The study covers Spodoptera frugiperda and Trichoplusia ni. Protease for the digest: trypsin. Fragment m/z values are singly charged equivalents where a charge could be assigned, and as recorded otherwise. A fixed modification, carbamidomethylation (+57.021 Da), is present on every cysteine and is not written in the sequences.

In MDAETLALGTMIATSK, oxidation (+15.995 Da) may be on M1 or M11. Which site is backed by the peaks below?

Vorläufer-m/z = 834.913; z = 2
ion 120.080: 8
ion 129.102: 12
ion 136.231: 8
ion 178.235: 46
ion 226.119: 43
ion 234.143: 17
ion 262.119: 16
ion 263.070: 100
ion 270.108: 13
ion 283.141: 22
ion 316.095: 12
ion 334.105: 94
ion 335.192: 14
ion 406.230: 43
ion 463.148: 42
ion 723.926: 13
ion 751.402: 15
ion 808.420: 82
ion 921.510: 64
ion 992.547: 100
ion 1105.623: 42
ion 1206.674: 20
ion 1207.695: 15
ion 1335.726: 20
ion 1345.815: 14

For b(2)+ at 263.070, b(3)+ at 334.105 and y(10)+ at 992.547, M1 gives a match and placement on M11 gives none. The site of modification is M1; the peptide is M(+15.99)DAETLALGTMIATSK.

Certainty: confident
Explained peaks: [(129.102, "y(1)-H2O+"), (234.143, "y(2)+"), (263.070, "b(2)+"), (270.108, "b(3)-CH4SO+"), (316.095, "b(3)-H2O+"), (334.105, "b(3)+"), (335.192, "y(3)+"), (406.230, "y(4)+"), (463.148, "b(4)+"), (751.402, "y(7)+"), (808.420, "y(8)+"), (921.510, "y(9)+"), (992.547, "y(10)+"), (1105.623, "y(11)+"), (1206.674, "y(12)+"), (1335.726, "y(13)+")]